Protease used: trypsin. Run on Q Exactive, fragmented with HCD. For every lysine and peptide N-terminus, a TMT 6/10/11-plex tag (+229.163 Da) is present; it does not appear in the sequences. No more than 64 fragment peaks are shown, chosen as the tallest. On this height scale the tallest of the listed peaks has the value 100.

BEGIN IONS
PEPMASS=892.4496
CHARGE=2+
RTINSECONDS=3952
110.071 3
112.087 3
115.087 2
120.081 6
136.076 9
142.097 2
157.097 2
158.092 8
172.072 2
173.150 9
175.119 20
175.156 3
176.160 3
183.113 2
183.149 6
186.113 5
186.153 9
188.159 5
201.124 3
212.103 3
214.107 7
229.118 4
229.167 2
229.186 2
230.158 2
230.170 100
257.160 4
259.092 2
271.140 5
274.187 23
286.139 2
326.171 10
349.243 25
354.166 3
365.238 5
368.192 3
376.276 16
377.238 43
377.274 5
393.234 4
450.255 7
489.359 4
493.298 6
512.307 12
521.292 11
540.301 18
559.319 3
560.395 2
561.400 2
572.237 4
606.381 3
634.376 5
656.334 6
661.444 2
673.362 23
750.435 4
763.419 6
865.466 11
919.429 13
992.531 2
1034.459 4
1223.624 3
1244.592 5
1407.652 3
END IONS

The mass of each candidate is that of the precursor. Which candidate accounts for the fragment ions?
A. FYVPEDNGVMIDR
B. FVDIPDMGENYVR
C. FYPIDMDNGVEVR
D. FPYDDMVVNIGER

FYPIDMDNGVEVR, option C.

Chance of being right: 99%
Ion assignments: 175.12 [y1 +R]; 274.19 [y2 +V]; 559.32 [y5 +GVE]; 673.36 [y6 +N]; 919.43 [y8 +MD]; 1034.46 [y9 +D]; 1244.59 [y11 +PI]; 1407.65 [y12 +Y]; 377.24 [b1 +F]; 540.30 [b2 +Y]; 750.44 [b4 +PI]; 865.47 [b5 +D]; 158.09 [y1-NH3]; 257.16 [y2-NH3]; 656.33 [y6-NH3]; 349.24 [a1]; 512.31 [a2]; 157.10 [GV internal]; 172.07 [NG internal]; 201.12 [ID-CO internal]; 229.12 [ID internal]; 271.14 [NGV internal]; 286.14 [GVE internal]; 326.17 [PID internal]; 572.24 [PIDMD internal]; 112.09 [imm. R-NH3]; 120.08 [imm. F]; 136.08 [imm. Y]; 230.17 [cleaved tag]
Probable co-eluting peptide: YGAIEEVETAIK, 2+, precursor 891.01. Ions: 376.28 [y1]; 450.26 [b2]; 489.36 [y2]; 521.29 [b3]; 560.40 [y3]; 634.38 [b4]; 661.44 [y4]; 763.42 [b5]